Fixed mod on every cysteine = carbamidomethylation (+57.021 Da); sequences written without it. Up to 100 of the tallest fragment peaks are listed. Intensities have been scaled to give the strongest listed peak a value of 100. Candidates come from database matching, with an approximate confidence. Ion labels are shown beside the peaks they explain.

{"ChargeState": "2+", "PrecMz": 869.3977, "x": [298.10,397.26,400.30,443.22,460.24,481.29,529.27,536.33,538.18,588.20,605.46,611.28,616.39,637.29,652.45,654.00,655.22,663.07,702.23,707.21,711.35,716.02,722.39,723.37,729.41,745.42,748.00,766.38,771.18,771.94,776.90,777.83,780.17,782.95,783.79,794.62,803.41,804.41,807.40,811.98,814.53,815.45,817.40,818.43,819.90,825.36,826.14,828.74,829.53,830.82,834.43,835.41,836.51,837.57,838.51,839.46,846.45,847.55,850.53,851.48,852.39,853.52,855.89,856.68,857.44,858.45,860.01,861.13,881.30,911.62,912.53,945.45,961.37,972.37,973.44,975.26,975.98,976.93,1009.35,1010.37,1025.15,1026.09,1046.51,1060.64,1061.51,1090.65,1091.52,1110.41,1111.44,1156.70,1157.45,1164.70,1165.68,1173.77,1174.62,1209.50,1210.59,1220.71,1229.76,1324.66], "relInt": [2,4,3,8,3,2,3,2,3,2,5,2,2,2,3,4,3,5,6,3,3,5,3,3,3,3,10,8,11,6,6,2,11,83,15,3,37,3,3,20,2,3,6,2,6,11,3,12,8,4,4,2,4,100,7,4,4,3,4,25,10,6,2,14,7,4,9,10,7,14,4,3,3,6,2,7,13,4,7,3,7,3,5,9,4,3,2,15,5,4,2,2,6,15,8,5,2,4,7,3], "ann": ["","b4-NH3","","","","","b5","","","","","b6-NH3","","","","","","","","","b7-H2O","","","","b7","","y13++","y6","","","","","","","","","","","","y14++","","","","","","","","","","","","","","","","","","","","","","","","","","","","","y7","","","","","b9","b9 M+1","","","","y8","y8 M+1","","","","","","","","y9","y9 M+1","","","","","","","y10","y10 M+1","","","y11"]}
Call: DQGLDVTKDNM(+15.99)AMQR 55% or DQGLDVTKDNMAM(+15.99)QR 40%
Too few site-determining ions to place the modification firmly.

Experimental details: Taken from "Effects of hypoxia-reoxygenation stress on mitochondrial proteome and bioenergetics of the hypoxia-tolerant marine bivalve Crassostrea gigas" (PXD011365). The biological source of the sample is Magallana gigas. Digestion was done with trypsin. Low-resolution MS/MS; allow 0.5 m/z on fragment masses.